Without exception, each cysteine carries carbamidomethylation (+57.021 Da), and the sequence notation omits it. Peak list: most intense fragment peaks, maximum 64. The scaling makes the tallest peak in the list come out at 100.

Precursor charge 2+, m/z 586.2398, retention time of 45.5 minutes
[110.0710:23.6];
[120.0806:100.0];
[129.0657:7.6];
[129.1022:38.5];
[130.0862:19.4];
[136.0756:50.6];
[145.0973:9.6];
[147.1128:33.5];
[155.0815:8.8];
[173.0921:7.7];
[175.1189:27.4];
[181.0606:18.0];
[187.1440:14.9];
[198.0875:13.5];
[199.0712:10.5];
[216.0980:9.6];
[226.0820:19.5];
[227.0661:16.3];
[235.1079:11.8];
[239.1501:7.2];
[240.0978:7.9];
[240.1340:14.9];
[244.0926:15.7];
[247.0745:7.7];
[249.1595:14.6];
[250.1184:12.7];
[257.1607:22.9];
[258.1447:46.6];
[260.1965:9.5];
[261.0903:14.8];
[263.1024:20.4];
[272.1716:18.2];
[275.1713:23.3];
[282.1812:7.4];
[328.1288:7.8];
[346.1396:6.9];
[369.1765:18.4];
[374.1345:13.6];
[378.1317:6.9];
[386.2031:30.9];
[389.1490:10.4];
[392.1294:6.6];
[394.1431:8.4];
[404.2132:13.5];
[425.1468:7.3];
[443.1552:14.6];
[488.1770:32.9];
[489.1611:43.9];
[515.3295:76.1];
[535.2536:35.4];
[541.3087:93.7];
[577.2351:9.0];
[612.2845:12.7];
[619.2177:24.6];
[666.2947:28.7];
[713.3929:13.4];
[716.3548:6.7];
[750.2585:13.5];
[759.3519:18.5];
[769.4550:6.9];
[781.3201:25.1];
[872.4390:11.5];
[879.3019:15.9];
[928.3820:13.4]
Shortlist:
1. QDFN(+0.98)MMEQK (firm)
PTMs: deamidation on N4
Chemical formula: C48H74N12O18S2
Theoretical neutral mass: 1170.4685 Da
Precursor mass error: -3.0 ppm
Protein match: Alpha-adducin (ADD1, P35611)
Position in protein: 47-55
Precursor neutral mass: 1170.465 Da
Residues whose order the peaks leave open: Q1-D2
Assigned peaks:
ion	m/z
y(1)	147.1128
y(2)	275.1713
y(3)	404.2132
y(4)	535.2536
y(5)	666.2947
y(6)	781.3201
y(7)	928.3820
b(2)	244.0926
y(1)-H2O	129.1022
y(1)-NH3	130.0862
y(2)-H2O	257.1607
y(2)-NH3	258.1447
y(3)-H2O	386.2031
b(2)-H2O	226.0820
b(2)-NH3	227.0661
b(3)-NH3	374.1345
b(4)-H2O	488.1770
b(4)-NH3	489.1611
b(5)-H2O	619.2177
b(6)-H2O	750.2585
b(7)-H2O	879.3019
a(2)	216.0980
precursor-H2O 2+	577.2351
int. DF-CO	235.1079
int. N(+0.98)M	247.0745
int. ME	261.0903
int. DF	263.1024
int. DFN(+0.98)	378.1317
int. MEQ	389.1490
int. MME	392.1294
int. FN(+0.98)M	394.1431
imm F	120.0806

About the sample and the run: The sample originates from Homo sapiens. Proteolytic enzyme: trypsin. Fragmentation was carried out by HCD.